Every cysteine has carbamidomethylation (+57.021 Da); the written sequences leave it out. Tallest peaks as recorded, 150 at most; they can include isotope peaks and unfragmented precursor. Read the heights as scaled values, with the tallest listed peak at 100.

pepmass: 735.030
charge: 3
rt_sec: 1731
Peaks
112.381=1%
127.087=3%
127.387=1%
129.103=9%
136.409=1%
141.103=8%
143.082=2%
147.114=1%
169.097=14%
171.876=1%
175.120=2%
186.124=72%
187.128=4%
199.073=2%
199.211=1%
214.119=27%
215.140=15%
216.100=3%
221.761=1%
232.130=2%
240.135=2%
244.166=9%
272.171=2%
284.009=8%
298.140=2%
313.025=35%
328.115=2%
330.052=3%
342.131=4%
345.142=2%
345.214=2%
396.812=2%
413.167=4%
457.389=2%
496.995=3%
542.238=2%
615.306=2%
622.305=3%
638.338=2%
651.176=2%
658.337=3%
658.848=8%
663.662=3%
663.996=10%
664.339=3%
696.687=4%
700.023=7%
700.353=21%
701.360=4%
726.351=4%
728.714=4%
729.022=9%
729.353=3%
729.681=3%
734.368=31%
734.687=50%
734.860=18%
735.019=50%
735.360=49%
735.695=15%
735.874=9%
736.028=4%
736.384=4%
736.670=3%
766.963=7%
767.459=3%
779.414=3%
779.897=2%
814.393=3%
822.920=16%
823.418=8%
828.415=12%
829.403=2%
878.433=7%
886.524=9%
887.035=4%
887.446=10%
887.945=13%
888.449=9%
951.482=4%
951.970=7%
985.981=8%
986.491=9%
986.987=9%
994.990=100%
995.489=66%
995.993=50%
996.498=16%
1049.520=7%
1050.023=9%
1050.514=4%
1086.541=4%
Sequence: NVSQESLETKEEKPEETPK via the M+1 peak
Confidence: 0.85
Lower-ranked matches: none of these (confidence 0.15)
Theoretical neutral mass: 2201.0699 Da
Protein match: Telomere-associated protein RIF1 (RIF1, Q5UIP0)
Species: Homo sapiens
Measured neutral mass: 2202.068 Da (M+1 peak)
Stretches of unproven order: L7-E8, T9-K10, E11-K13, P14-E16
Peak assignments: 147.114 (y1) | 244.166 (y2) | 345.214 (y3) | 700.353 (y6) | 1086.541 (y9) | 658.337 (y11++) | 779.414 (y13++) | 822.920 (y14++) | 887.446 (y15++) | 951.482 (y16++) | 994.990 (y17++) | 663.662 (y17+++) | 696.687 (y18+++) | 214.119 (b2) | 129.103 (y1-H2O) | 878.433 (y15-H2O++) | 985.981 (y17-H2O++) | 186.124 (a2) | 729.022 (prec-NH3+++) | 216.100 (int. SQ) | 345.142 (int. SQE) | 187.128 (a2 13C) | 663.996 (y17+++ 13C) | 701.360 (y6 13C) | 729.353 (prec-NH3+++ 13C) | 729.681 (prec-NH3+++ 13C2) | 823.418 (y14++ 13C) | 887.945 (y15++ 13C) | 888.449 (y15++ 13C2) | 986.491 (y17-H2O++ 13C) | 986.987 (y17-H2O++ 13C2) | 995.489 (y17++ 13C) | 995.993 (y17++ 13C2) | 996.498 (y17++ 13C3)

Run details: Material from Homo sapiens was analysed. The digesting enzyme was trypsin. Fragmentation mode: HCD.